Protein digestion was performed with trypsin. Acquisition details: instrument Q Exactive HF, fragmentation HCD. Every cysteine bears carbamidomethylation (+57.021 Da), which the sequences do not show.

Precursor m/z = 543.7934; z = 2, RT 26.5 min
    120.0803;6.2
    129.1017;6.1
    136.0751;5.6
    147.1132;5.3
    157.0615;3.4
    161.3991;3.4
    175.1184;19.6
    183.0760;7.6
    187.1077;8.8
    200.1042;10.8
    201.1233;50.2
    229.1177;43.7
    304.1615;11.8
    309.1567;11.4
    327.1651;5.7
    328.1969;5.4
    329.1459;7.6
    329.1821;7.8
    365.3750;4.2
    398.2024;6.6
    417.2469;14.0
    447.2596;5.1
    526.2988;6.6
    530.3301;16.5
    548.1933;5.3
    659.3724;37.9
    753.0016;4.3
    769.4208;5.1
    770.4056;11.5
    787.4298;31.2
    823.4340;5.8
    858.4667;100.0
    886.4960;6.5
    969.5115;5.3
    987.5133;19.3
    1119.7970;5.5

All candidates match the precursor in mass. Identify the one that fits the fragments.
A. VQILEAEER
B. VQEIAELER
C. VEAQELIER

Chosen: C (VEAQELIER).

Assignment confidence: firm
Marked peaks:
| m/z | ion |
|---|---|
| 175.1184 | y1 |
| 304.1615 | y2 |
| 417.2469 | y3 |
| 530.3301 | y4 |
| 659.3724 | y5 |
| 787.4298 | y6 |
| 858.4667 | y7 |
| 987.5133 | y8 |
| 229.1177 | b2 |
| 769.4208 | y6-18 |
| 770.4056 | y6-17 |
| 201.1233 | a2 |
| 200.1042 | internal AQ |
| 329.1459 | internal EAQ |